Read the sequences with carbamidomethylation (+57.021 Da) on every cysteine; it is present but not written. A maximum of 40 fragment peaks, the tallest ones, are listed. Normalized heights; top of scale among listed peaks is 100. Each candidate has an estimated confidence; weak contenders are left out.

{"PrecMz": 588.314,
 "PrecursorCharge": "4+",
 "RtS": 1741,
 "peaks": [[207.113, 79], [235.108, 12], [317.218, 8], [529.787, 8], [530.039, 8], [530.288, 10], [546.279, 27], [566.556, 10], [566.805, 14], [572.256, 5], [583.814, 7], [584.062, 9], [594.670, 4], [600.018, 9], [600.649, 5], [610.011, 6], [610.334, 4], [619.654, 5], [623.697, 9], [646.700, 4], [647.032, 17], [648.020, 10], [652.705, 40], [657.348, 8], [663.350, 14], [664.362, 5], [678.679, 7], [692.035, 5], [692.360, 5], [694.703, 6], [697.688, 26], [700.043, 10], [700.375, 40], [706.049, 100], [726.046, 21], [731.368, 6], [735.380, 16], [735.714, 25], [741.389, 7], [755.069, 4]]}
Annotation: 317.22 [y3]; 600.02 [y15(3+)]; 623.70 [y16(3+)]; 652.71 [y17(3+)]; 706.05 [y18(3+)]; 529.79 [y18(4+)]; 755.07 [y19(3+)]; 566.56 [y19(4+)]; 235.11 [b2]; 678.68 [b17(3+)]; 697.69 [b18(3+)]; 735.38 [b19(3+)]; 207.11 [a2]; 583.81 [parent-18(4+)]; 584.06 [parent-17(4+)]; 530.04 [y18(4+) M+1]; 530.29 [y18(4+) M+2]; 566.81 [y19(4+) M+1]; 735.71 [b19(3+) M+1]
Peptide call: SFCSAPSLRRHVRVNHEGIK
Confidence: 90%
Mods: only the fixed ones
Molecular formula: C100H164N36O28S
Theoretical neutral mass: 2349.2237 Da
Source protein: Zinc finger protein 687 (ZNF687, Q8N1G0)
Protein positions: 1001-1020
Order not shown by the fragments: P6-E17

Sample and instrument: organism=Homo sapiens. Conditions of this sample: strain: U2OS; treatment: untreated; time: 0 h; extract: His10-SUMO-2 conjugate purification (denaturing). Protease for the digest: trypsin. The experiment used HCD for fragmentation.